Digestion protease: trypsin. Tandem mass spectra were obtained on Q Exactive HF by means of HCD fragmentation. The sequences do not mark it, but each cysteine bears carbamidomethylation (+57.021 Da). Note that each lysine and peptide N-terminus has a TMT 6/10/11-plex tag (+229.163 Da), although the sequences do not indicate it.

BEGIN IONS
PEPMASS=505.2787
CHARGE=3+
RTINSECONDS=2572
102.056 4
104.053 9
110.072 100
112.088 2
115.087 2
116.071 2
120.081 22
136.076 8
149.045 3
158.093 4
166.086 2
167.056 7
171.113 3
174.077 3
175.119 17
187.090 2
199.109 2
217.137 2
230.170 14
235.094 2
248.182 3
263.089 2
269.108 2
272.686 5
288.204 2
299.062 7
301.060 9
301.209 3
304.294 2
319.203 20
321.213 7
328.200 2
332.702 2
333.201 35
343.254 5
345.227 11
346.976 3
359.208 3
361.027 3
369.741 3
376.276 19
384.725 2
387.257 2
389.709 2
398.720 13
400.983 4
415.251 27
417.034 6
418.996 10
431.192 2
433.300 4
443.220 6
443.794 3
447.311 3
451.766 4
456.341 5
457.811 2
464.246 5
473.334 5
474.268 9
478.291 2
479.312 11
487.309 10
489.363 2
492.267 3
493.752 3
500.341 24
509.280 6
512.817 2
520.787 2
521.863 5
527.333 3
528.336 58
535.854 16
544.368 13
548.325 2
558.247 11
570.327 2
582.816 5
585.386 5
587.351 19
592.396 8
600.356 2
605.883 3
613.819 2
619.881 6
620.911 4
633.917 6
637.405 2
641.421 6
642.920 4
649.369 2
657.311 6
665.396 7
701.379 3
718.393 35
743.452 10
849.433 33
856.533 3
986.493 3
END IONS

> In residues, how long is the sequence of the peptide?
Number of residues: 11.

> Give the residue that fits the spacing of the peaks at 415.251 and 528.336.
The difference is 113.085, which corresponds to leucine or isoleucine (L/I), residue mass 113.084.

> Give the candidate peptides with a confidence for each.
ANIHMMLEGLR (very strong, 99%)

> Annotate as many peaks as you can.
ion	m/z
E immonium	102.056
M immonium	104.053
H immonium	110.072
R-NH3 immonium	112.088
y1-NH3	158.093
GL internal	171.113
y1	175.119
cleaved tag	230.170
MM-CO internal	235.094
MM internal	263.089
HM internal	269.108
y2	288.204
b1	301.209
y3-NH3	328.200
b4++	333.201
y3	345.227
a2	387.257
b5++	398.720
b2	415.251
b6++	464.246
y4	474.268
y8++	493.752
a3	500.341
b7++	520.787
b3	528.336
y5-NH3	570.327
y5	587.351
b9++	613.819
b4	665.396
y6	718.393
y7	849.433
y8	986.493

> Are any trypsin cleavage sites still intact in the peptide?
None present.

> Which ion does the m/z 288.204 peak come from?
Identity of m/z 288.204: y2 - the last 2 residues (LR), charge 1+.